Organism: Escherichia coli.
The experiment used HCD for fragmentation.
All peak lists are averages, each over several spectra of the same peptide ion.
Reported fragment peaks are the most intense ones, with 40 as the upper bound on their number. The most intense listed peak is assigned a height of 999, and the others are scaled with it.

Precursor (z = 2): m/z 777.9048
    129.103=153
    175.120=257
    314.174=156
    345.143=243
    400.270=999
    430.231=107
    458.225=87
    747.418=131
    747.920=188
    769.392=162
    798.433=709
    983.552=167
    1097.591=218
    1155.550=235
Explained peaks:
y1 175.120
b4 345.143
y3 400.270
a5 430.231
b5 458.225
parent-NH3²⁺ 769.392
y6 798.433
y8 983.552
y9 1097.591
b11 1155.550
First choice: ASADINGKPWDPKR - very likely, 90%
PTMs: none
Molecular formula: C68H107N21O21
Calculated mass: 1553.7950 Da
Protein: Formate dehydrogenase, nitrate-inducible, major subunit (fdnG, P24183)
Residues: 782-795
Order not fixed by the main ion series: A1-D4, G7-K8, P9-D11, P12-K13